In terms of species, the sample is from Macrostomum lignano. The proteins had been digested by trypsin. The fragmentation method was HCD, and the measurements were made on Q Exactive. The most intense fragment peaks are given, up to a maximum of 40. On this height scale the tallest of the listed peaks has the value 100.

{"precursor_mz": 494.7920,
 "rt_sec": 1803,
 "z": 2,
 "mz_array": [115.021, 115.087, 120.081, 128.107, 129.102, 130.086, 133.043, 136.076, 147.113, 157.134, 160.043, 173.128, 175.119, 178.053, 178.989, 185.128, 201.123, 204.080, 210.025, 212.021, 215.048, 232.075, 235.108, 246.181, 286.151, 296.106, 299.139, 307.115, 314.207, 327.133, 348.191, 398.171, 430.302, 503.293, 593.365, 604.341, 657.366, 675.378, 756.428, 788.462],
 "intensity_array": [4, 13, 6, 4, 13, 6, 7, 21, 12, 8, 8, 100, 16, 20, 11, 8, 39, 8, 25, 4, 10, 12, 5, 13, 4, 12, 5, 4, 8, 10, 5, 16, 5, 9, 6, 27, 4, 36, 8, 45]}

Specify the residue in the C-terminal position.
Arginine, symbol R.

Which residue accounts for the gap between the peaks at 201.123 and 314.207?
The two peaks differ by 113.084; this matches leucine or isoleucine (L/I), residue mass 113.084.

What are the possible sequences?
SILATSLQR - high, 99%

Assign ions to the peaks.
157.13 (internal LA-CO) | 173.13 (a2+) | 175.12 (y1+) | 185.13 (internal LA) | 201.12 (b2+) | 286.15 (y2-NH3+) | 314.21 (b3+) | 503.29 (y4+) | 604.34 (y5+) | 657.37 (y6-H2O+) | 675.38 (y6+) | 788.46 (y7+)

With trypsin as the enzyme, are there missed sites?
No, none.

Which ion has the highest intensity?
It is a2+ at m/z 173.128: the first 2 residues (SI), charge 1+, minus CO.

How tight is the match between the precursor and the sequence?
With a calculated m/z of 494.7929, the error comes to -1.9 ppm.